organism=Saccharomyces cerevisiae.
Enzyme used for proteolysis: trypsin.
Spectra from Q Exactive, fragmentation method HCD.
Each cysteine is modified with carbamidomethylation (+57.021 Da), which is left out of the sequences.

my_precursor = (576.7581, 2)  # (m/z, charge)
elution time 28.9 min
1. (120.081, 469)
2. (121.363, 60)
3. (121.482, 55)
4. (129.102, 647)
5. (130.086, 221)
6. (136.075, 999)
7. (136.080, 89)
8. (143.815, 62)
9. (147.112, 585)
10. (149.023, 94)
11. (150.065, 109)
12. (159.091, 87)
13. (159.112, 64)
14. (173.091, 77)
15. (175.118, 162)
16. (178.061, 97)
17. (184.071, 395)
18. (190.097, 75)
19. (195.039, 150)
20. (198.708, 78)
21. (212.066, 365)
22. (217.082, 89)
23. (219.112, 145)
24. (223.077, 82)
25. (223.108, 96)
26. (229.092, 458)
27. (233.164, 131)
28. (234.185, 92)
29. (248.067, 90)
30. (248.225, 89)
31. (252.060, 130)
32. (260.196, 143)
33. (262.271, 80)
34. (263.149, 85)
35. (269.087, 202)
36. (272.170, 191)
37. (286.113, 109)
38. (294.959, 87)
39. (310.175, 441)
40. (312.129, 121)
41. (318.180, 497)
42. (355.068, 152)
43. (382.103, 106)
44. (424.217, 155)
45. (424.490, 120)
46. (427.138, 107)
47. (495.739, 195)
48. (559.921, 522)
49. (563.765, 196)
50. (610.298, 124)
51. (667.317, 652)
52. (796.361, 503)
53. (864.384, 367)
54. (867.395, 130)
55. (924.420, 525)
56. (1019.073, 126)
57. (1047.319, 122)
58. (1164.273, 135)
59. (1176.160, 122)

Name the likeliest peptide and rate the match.
NNGAEGWNYK (near certain, 99%)

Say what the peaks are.
147.11	y1
310.18	y2
424.22	y3
610.30	y4
667.32	y5
796.36	y6
867.40	y7
924.42	y8
229.09	b2
286.11	b3
129.10	y1-18
130.09	y1-17
212.07	b2-17
269.09	b3-17
136.08	immonium Y
159.09	immonium W